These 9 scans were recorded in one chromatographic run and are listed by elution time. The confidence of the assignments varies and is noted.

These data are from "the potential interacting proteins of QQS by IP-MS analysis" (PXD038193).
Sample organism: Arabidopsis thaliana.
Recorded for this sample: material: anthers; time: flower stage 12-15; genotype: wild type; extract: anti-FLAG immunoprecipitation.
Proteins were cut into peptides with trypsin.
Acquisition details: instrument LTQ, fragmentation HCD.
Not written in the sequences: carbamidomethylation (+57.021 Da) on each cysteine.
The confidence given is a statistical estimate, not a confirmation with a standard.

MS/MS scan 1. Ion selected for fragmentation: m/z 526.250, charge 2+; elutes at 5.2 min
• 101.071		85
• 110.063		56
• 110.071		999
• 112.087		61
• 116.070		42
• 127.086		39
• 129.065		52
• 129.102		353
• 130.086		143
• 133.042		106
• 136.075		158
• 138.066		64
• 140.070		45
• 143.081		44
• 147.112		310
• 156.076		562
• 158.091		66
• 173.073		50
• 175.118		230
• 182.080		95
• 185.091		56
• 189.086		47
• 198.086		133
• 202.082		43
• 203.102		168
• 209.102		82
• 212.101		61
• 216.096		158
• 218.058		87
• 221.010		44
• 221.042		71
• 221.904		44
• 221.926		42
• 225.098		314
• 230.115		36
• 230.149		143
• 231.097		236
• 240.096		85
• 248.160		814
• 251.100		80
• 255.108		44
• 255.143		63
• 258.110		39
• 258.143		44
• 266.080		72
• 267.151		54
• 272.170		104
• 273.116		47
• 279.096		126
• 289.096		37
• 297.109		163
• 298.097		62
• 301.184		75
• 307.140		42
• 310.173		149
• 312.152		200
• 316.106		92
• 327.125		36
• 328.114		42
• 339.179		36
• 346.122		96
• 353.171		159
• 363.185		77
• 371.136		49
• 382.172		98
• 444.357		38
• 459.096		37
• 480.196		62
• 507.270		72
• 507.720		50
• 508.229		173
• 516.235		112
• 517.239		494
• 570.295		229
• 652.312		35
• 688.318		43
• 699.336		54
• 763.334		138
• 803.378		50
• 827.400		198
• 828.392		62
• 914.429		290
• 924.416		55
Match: HSQEPSNPR
Confidence: near certain, 99%
Other contenders: n/a
Mods: none | Formula: C42H66N16O16 | Explained intensity: 30% | Observed mass: 1050.485 Da | Residues the ladder does not order: P5-N7
Fragment annotation:
m/z 101.07: Q immonium
m/z 110.07: H immonium
m/z 112.09: R-NH3 immonium
m/z 158.09: y1-NH3
m/z 175.12: y1
m/z 225.10: b2
m/z 255.14: y2-NH3
m/z 272.17: y2
m/z 517.24: precursor-H2O²⁺
m/z 570.30: y5
m/z 699.34: y6
m/z 827.40: y7
m/z 914.43: y8

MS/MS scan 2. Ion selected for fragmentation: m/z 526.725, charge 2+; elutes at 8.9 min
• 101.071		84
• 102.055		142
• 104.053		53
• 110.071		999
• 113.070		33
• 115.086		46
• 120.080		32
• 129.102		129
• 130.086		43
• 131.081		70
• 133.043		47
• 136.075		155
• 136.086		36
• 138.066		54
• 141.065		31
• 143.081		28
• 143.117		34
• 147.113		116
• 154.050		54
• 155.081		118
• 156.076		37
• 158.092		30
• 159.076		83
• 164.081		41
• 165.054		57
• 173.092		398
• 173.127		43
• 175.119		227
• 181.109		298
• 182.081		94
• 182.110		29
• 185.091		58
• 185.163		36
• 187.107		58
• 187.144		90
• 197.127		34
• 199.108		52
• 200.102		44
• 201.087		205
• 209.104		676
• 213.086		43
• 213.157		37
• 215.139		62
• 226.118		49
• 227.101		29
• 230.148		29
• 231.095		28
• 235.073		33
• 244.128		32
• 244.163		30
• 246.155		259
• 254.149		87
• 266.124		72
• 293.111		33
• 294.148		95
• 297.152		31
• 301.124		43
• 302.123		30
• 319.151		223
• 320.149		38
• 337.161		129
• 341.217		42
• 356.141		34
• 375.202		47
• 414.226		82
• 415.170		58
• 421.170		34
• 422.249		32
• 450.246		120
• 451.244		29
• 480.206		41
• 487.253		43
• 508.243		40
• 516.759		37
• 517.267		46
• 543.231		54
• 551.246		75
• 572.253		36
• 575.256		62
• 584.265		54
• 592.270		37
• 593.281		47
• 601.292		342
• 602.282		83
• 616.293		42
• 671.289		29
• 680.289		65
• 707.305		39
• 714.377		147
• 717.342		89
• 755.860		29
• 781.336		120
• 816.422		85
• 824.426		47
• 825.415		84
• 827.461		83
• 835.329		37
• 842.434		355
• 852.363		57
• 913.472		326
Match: unassigned
Observed mass: 1051.435 Da

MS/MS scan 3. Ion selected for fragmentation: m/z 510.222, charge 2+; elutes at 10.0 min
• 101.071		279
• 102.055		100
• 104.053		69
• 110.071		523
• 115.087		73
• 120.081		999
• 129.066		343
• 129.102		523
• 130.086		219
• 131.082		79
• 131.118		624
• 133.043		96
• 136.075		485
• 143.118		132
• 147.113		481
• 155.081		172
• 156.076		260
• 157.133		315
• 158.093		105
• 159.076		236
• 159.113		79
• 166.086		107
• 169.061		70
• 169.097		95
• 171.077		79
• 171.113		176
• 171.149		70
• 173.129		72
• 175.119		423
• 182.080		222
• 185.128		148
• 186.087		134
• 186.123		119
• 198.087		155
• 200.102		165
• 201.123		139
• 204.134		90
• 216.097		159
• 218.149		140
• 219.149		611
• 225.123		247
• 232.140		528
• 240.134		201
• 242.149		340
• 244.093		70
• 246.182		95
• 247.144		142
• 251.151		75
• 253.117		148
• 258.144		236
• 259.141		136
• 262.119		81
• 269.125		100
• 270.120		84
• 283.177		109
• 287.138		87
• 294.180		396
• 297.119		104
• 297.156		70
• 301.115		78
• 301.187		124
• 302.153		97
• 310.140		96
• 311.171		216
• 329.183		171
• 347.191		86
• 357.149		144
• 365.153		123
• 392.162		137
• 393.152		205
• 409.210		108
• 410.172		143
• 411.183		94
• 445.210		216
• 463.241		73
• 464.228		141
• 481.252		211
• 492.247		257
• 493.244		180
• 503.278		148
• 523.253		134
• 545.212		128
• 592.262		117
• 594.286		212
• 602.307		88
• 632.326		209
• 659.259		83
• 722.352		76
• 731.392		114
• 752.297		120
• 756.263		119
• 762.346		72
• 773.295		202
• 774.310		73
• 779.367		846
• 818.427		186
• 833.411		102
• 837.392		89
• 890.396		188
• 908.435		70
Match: VFNNGMSNH
Confidence: likely, 80%
Other contenders: n/a
Observed mass: 1018.429 Da
Fragment annotation:
m/z 104.05: M immonium
m/z 110.07: H immonium
m/z 120.08: F immonium
m/z 156.08: y1
m/z 219.15: a2
m/z 247.14: b2
m/z 270.12: y2
m/z 357.15: y3
m/z 545.21: y5
m/z 659.26: y6
m/z 756.26: y7-NH3
m/z 773.30: y7

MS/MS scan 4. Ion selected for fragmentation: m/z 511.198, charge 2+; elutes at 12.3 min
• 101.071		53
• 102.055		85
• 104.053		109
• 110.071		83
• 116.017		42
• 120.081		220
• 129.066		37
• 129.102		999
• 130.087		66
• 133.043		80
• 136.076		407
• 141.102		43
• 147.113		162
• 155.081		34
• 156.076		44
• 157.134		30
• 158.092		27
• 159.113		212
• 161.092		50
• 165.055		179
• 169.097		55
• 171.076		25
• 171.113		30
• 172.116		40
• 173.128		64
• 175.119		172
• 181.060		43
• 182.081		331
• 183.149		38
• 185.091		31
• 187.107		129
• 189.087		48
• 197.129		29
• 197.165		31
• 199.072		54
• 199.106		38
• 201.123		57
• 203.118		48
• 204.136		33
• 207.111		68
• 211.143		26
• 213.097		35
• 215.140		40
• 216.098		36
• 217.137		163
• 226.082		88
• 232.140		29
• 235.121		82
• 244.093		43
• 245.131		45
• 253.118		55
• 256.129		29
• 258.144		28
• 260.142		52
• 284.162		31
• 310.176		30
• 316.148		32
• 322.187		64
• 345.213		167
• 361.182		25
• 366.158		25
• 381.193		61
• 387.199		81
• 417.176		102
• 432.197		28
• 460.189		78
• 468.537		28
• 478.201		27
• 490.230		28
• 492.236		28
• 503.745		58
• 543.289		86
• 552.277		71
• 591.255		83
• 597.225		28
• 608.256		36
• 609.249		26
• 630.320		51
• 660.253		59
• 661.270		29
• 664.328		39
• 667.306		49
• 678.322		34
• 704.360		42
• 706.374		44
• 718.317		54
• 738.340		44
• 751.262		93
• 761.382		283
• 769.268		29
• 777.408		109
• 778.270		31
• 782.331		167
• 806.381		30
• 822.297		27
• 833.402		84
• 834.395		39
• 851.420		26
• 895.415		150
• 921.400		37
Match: ENPHMCAY
Confidence: likely, 75%
Other contenders: n/a
Observed mass: 1020.381 Da
Fragment annotation:
m/z 102.06: a1
m/z 104.05: M immonium
m/z 110.07: H immonium
m/z 133.04: C(cam) immonium
m/z 136.08: Y immonium
m/z 182.08: y1
m/z 216.10: a2
m/z 226.08: b2-H2O
m/z 244.09: b2
m/z 253.12: y2
m/z 460.19: b4-H2O
m/z 478.20: b4
m/z 609.25: b5
m/z 751.26: b6-H2O
m/z 769.27: b6
m/z 822.30: b7-H2O

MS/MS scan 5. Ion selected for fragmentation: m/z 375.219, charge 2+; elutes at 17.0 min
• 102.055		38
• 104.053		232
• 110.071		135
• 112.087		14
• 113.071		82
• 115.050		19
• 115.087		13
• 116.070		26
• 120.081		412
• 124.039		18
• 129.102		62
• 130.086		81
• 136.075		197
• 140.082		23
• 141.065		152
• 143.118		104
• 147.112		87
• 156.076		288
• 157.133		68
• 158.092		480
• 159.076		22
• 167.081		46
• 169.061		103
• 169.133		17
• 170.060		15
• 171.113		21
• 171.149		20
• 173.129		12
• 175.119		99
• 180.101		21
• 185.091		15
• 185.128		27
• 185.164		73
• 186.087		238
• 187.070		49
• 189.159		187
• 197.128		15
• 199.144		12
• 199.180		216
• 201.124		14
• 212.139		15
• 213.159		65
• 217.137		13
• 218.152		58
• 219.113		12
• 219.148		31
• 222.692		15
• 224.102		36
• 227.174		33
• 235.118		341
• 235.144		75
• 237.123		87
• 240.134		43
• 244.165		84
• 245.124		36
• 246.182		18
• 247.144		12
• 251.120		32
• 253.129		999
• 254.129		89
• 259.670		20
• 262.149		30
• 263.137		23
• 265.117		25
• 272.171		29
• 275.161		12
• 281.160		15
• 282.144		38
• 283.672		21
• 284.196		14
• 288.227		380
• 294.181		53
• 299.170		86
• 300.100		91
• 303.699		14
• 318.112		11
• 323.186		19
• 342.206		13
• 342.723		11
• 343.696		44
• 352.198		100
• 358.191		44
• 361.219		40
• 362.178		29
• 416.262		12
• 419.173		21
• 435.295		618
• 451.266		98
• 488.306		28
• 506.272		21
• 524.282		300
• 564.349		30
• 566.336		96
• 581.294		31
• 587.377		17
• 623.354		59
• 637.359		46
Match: NAIVVPH
Confidence: very likely, 95%
Other contenders: n/a
Mods: none | Formula: C34H56N10O9 | Explained intensity: 35% | Observed mass: 748.423 Da | Residues the ladder does not order: N1-A2
Fragment annotation:
m/z 110.07: H immonium
m/z 156.08: y1
m/z 158.09: a2
m/z 169.06: b2-NH3
m/z 186.09: b2
m/z 235.12: y2-H2O
m/z 253.13: y2
m/z 281.16: b3-H2O
m/z 282.14: b3-NH3
m/z 284.20: internal AIV
m/z 299.17: b3
m/z 352.20: y3
m/z 451.27: y4
m/z 564.35: y5

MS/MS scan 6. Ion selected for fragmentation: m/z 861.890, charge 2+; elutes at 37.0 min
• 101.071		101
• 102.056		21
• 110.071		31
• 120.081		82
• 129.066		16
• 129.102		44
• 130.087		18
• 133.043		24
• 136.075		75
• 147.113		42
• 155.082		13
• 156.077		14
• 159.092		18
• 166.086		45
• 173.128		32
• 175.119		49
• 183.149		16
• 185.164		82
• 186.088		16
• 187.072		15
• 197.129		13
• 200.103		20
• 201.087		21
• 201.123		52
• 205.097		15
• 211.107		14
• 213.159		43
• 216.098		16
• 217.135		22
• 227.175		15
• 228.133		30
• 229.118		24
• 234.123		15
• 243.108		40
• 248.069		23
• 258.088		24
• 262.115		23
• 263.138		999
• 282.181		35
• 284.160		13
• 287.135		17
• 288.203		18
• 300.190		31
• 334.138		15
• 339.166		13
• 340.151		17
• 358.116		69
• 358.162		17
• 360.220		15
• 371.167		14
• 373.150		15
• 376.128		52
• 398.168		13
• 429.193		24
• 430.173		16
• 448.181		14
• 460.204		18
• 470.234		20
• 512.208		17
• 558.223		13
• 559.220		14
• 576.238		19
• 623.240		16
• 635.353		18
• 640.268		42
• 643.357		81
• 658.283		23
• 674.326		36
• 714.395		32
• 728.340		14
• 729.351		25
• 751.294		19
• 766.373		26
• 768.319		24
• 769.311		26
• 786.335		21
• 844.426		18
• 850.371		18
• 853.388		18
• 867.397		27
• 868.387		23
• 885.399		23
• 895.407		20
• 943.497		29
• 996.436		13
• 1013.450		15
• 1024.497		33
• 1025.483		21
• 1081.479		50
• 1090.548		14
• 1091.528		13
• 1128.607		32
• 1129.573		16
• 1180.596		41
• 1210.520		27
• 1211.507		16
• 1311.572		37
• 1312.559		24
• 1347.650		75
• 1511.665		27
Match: CSQPCFTQAPWGGVK
Confidence: near certain, 99%
Other contenders: n/a
Mods: only the fixed ones | Formula: C75H111N21O22S2 | Explained intensity: 21% | Observed mass: 1721.765 Da | Residues the ladder does not order: C1-S2, P4-F6, T7-Q8, P10-W11, G12-V14
Fragment annotation:
m/z 101.07: Q immonium
m/z 120.08: F immonium
m/z 129.10: y1-H2O
m/z 130.09: y1-NH3
m/z 133.04: a1
m/z 147.11: y1
m/z 159.09: W immonium
m/z 248.07: b2
m/z 358.12: b3-H2O
m/z 360.22: y4
m/z 376.13: b3
m/z 643.36: y6
m/z 674.33: y12²⁺
m/z 714.40: y7
m/z 729.35: y13-H2O²⁺
m/z 943.50: y9
m/z 1347.65: y12

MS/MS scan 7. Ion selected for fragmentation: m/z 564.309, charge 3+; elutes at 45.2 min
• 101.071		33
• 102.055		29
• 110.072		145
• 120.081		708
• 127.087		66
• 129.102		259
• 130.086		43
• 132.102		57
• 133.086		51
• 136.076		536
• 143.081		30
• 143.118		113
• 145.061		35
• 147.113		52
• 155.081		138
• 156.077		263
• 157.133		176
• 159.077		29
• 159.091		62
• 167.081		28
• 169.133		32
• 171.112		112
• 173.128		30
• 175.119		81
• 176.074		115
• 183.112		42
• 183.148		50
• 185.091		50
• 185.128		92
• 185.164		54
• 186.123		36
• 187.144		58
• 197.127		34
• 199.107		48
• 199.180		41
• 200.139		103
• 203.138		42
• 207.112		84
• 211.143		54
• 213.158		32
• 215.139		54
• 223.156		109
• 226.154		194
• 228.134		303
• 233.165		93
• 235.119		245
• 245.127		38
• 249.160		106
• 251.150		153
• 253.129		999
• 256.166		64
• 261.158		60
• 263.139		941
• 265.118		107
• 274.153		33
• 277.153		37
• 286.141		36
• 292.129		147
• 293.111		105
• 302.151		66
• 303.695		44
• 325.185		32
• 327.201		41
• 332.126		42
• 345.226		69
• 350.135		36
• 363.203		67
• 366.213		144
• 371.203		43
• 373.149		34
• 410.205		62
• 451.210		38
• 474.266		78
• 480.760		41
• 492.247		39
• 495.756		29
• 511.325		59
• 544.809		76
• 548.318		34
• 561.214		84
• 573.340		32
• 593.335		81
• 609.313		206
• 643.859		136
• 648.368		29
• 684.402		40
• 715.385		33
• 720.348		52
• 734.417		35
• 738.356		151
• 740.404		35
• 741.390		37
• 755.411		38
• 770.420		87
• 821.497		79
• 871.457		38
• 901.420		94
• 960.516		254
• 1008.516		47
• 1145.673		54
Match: SGFITPKPEFIEGIR
Confidence: near certain, 98%
Other contenders: n/a
Mods: none | Formula: C79H123N19O22 | Explained intensity: 17% | Observed mass: 1689.905 Da | Residues the ladder does not order: S1-G2, P8-E9, F10-I11, G13-I14
Fragment annotation:
m/z 102.06: E immonium
m/z 120.08: F immonium
m/z 145.06: b2
m/z 175.12: y1
m/z 292.13: b3
m/z 345.23: y3
m/z 474.27: y4
m/z 480.76: y8²⁺
m/z 544.81: y9²⁺
m/z 593.34: y10²⁺
m/z 643.86: y11²⁺
m/z 734.42: y6
m/z 960.52: y8

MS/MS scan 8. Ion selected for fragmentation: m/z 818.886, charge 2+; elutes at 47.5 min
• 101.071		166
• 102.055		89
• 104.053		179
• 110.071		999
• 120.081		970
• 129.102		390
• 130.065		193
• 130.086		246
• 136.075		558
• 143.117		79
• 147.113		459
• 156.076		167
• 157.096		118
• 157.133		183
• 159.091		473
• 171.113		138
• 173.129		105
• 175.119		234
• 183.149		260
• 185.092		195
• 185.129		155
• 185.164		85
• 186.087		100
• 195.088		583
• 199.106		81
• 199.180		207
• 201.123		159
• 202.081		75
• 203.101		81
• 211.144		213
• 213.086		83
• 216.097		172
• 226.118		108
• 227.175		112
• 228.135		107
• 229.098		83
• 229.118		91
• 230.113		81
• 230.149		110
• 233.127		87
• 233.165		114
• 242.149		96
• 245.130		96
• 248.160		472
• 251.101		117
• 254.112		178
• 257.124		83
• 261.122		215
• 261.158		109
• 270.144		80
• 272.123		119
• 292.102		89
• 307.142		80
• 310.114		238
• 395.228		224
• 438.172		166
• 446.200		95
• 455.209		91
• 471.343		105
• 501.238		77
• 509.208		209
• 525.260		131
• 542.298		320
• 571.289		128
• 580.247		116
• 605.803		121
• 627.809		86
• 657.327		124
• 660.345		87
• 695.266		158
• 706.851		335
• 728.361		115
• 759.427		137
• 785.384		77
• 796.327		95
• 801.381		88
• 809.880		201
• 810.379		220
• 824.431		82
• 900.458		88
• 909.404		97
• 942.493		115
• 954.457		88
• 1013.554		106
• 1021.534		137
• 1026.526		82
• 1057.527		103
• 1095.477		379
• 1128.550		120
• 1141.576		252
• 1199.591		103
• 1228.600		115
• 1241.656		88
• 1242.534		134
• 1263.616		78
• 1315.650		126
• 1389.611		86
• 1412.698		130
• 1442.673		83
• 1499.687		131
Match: HGDQAADTLADFFTK
Confidence: near certain, 99%
Other contenders: n/a
Mods: none | Formula: C72H105N19O25 | Explained intensity: 50% | Observed mass: 1635.757 Da | Residues the ladder does not order: none
Fragment annotation:
m/z 101.07: Q immonium
m/z 110.07: H immonium
m/z 120.08: F immonium
m/z 129.10: y1-H2O
m/z 130.09: y1-NH3
m/z 147.11: y1
m/z 157.13: internal LA-CO
m/z 185.13: internal LA
m/z 195.09: b2
m/z 230.15: y2-H2O
m/z 248.16: y2
m/z 292.10: b3-H2O
m/z 310.11: b3
m/z 395.23: y3
m/z 438.17: b4
m/z 446.20: b9-H2O²⁺
m/z 455.21: b9²⁺
m/z 509.21: b5
m/z 542.30: y4
m/z 580.25: b6
m/z 657.33: y5
m/z 695.27: b7
m/z 728.36: y6
m/z 796.33: b8
m/z 809.88: precursor-H2O²⁺
m/z 810.38: precursor-NH3²⁺
m/z 824.43: y7-NH3
m/z 909.40: b9
m/z 942.49: y8
m/z 1057.53: y9
m/z 1095.48: b11
m/z 1128.55: y10
m/z 1199.59: y11
m/z 1242.53: b12
m/z 1389.61: b13
m/z 1442.67: y13
m/z 1499.69: y14

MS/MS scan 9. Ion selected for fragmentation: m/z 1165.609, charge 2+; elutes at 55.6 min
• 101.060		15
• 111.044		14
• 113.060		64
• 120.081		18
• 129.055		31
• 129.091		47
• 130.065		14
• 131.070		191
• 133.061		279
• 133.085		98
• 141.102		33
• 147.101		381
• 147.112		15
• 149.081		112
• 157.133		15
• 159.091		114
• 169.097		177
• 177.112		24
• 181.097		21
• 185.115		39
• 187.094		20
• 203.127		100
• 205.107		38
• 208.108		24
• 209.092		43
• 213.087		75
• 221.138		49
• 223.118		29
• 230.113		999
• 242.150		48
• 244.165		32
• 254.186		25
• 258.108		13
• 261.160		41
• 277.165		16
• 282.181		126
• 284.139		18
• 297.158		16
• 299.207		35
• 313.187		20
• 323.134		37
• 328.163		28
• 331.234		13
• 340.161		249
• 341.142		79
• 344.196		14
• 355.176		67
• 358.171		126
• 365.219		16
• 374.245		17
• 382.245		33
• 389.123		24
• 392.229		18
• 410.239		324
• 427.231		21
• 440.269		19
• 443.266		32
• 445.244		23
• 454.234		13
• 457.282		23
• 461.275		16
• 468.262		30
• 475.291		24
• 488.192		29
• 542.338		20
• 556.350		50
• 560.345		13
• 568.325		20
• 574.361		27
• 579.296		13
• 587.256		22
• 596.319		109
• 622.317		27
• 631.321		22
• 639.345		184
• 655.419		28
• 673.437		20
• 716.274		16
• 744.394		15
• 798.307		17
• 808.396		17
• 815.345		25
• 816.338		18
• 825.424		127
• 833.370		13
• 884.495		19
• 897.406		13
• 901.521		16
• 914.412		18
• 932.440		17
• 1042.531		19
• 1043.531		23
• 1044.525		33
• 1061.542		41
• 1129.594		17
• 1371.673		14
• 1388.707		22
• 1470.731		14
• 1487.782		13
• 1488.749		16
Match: LFLTVVNNCPFTVWPAIQPN
Confidence: near certain, 99%
Other contenders: n/a
Mods: only the fixed ones | Formula: C110H164N26O28S | Explained intensity: 63% | Observed mass: 2329.203 Da | Residues the ladder does not order: L1-F2, V6-N8, P10-V13, P15-I17
Fragment annotation:
m/z 120.08: F immonium
m/z 133.06: y1
m/z 141.10: internal PA-CO
m/z 159.09: W immonium
m/z 169.10: internal PA
m/z 213.09: y2-NH3
m/z 230.11: y2
m/z 242.15: internal IQ
m/z 261.16: b2
m/z 282.18: internal PAI
m/z 284.14: internal WP
m/z 313.19: internal VVN
m/z 328.16: internal VNN
m/z 340.16: y3-H2O
m/z 341.14: y3-NH3
m/z 355.18: internal WPA
m/z 358.17: y3
m/z 374.25: b3
m/z 389.12: internal NNC
m/z 410.24: internal PAIQ
m/z 427.23: internal VVNN
m/z 445.24: internal PFTV
m/z 454.23: y4-NH3
m/z 457.28: b4-H2O
m/z 461.28: internal FLTV
m/z 468.26: internal WPAI
m/z 475.29: b4
m/z 488.19: internal VNNC
m/z 556.35: b5-H2O
m/z 574.36: b5
m/z 622.32: y6-NH3
m/z 631.32: internal PFTVW
m/z 639.35: y6
m/z 655.42: b6-H2O
m/z 808.40: y7-NH3
m/z 825.42: y7
m/z 901.52: b8
m/z 1043.53: b9-H2O
m/z 1044.53: b9-NH3
m/z 1061.54: b9
m/z 1388.71: b12-H2O
m/z 1487.78: b13-H2O
m/z 1488.75: b13-NH3